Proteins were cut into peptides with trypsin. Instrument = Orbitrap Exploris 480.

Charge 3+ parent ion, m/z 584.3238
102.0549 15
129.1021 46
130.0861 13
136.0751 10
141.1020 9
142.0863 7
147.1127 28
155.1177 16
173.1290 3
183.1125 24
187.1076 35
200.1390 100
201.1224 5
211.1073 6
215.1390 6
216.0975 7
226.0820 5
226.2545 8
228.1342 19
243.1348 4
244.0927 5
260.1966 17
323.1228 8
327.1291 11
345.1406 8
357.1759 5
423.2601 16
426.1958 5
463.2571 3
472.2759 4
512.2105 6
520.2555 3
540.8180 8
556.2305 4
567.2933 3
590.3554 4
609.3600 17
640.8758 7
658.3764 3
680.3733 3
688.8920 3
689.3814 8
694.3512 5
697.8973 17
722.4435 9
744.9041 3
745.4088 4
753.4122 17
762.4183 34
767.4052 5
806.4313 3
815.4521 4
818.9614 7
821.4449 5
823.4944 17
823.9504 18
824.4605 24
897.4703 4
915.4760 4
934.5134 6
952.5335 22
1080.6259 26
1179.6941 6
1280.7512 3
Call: NLENTVKETIK[+58.0055]YLK
Chance of being right: 0.75
Next best: another sequence or form [0.25]
Precursor neutral mass: 1749.950 Da
Peak identities: immonium E at 102.0549, y1-18 at 129.1021, y1-17 at 130.0861, immonium Y at 136.0751, y1 at 147.1127, int(TV-28) at 173.1290, int(TV-18) at 183.1125, a2 at 200.1390, int(TV) at 201.1224, b2-17 at 211.1073, int(TI) at 215.1390, int(NT) at 216.0975, int(EN-18) at 226.0820, b2 at 228.1342, int(LE) at 243.1348, int(EN) at 244.0927, y2 at 260.1966, int(ENT-18) at 327.1291, int(ENT) at 345.1406, b3 at 357.1759, y3 at 423.2601, int(IK[+58.0055]Y) at 463.2571, int(KETI) at 472.2759, y8^2 at 540.8180, y9^2 at 590.3554, y4 at 609.3600, y10^2 at 640.8758, y11-18^2 at 688.8920, y11-17^2 at 689.3814, y11^2 at 697.8973, y5 at 722.4435, y12-18^2 at 753.4122, y12^2 at 762.4183, y13^2 at 818.9614, y6 at 823.4944, y7 at 952.5335, y8 at 1080.6259, y9 at 1179.6941, y10 at 1280.7512